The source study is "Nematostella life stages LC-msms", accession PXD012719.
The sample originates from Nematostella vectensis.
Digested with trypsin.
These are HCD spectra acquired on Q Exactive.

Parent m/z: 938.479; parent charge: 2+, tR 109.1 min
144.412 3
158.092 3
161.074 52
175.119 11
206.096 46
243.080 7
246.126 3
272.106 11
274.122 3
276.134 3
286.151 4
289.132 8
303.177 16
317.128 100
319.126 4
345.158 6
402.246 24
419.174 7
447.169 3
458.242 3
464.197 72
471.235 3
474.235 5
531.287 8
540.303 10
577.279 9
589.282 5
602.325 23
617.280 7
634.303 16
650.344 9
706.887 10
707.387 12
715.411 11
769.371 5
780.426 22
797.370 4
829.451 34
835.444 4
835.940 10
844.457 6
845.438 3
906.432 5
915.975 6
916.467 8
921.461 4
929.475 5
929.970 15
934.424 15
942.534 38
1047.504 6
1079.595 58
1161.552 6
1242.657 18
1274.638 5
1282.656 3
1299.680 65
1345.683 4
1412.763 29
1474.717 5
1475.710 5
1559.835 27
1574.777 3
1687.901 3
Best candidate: [Carbamidomethyl]-MQFLGYHLNIAEVGAR, 80% / M[Carbamidomethyl]QFLGYHLNIAEVGAR, 5%
These differ only in where the modification sits.
Organism: Nematostella vectensis
Assigned peaks (top candidate):
m/z 158.092: y1-NH3
m/z 161.074: a1
m/z 175.119: y1
m/z 276.134: internal-QF
m/z 286.151: y3-NH3
m/z 289.132: a2
m/z 303.177: y3
m/z 317.128: b2
m/z 402.246: y4
m/z 447.169: b3-NH3
m/z 464.197: b3
m/z 471.235: internal-LGYH
m/z 531.287: y5
m/z 540.303: y10++
m/z 577.279: b4
m/z 602.325: y6
m/z 617.280: b5-NH3
m/z 634.303: b5
m/z 650.344: y12++
m/z 706.887: y13++
m/z 707.387: y13++ M+1
m/z 715.411: y7
m/z 769.371: a6
m/z 780.426: y14++
m/z 797.370: b6
m/z 829.451: y8
m/z 835.444: y15-H2O++
m/z 835.940: y15-NH3++
m/z 844.457: y15++
m/z 906.432: a7
m/z 929.475: p-H2O++
m/z 929.970: p-NH3++
m/z 934.424: b7
m/z 942.534: y9
m/z 1047.504: b8
m/z 1079.595: y10
m/z 1161.552: b9
m/z 1242.657: y11
m/z 1274.638: b10
m/z 1282.656: y12-NH3
m/z 1299.680: y12
m/z 1345.683: b11
m/z 1412.763: y13
m/z 1474.717: b12
m/z 1475.710: b12 M+1
m/z 1559.835: y14
m/z 1687.901: y15